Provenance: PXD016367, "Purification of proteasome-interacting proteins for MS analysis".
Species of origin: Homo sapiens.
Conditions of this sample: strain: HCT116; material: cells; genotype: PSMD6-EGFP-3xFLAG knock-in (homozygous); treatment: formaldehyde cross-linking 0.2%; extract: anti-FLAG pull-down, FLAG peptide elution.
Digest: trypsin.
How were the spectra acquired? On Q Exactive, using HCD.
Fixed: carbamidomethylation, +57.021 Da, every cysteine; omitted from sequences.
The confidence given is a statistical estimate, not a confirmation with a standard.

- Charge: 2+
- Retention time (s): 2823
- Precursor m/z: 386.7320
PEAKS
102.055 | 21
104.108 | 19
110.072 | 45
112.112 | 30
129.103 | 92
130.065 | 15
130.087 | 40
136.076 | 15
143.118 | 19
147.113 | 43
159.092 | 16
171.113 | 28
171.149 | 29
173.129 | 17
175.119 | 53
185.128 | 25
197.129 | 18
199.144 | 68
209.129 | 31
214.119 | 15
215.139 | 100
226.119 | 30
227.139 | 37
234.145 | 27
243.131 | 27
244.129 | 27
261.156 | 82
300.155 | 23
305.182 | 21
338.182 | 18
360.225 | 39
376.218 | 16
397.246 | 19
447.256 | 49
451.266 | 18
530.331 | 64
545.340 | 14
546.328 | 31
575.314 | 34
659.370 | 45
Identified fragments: {"y1": 147.113, "y2": 234.145, "y3": 305.182, "y4": 376.218, "y5": 447.256, "y6": 546.328, "b2": 227.139, "b4": 397.246, "y1-H2O": 129.103, "y1-NH3": 130.087, "b2-H2O": 209.129, "a1": 112.112, "a2": 199.144, "internal AAA": 214.119}
First choice: (+26)-ISVAAASK - tentative, 50%; alternatively another sequence or form - tentative, 50%
Neutral mass: 771.449 Da
Probably mixed in: LEGIVNK (2+), giving y2 261.156, b3 300.155, y3 360.225, y5 530.331, y6 659.370